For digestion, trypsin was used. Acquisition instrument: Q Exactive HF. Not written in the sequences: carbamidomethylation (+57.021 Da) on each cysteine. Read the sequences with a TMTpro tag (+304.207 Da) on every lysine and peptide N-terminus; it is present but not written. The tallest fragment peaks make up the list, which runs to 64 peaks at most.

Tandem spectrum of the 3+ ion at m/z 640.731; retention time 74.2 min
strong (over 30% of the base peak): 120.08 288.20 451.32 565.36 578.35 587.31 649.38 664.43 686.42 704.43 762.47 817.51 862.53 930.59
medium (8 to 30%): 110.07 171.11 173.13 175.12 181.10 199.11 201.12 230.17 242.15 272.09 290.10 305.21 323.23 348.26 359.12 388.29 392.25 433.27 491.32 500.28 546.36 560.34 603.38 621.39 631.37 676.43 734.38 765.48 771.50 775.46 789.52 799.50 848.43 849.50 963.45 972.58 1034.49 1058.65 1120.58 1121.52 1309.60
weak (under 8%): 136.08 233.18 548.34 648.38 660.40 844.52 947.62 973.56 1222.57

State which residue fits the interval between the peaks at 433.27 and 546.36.
Spacing 113.09 -> leucine or isoleucine (L/I), residue mass 113.08.

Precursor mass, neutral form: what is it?
1919.171 Da, i.e. (m/z − 1.00728) × 3.

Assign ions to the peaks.
451.32 y1 +K, 565.36 y2 +N, 664.43 y3 +V, 765.48 y4 +T, 862.53 y5 +P, 433.27 b1 +Q, 546.36 b2 +L, 603.38 b3 +G, 704.43 b4 +T, 817.51 b5 +L, 930.59 b6 +L, 1058.65 b7 +Q, 548.34 y2-NH3, 844.52 y5-H2O, 972.58 y6-H2O, 973.56 y6-NH3, 686.42 b4-H2O, 799.50 b5-H2O, 676.43 a4, 789.52 a5, 171.11 internal LG, 173.13 internal TV-CO, 181.10 internal PT-H2O, 199.11 internal PT, 201.12 internal TV, 242.15 internal LQ, 305.21 intact tag

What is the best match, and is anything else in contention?
QLGTLLQPTVNK (prob. 99%)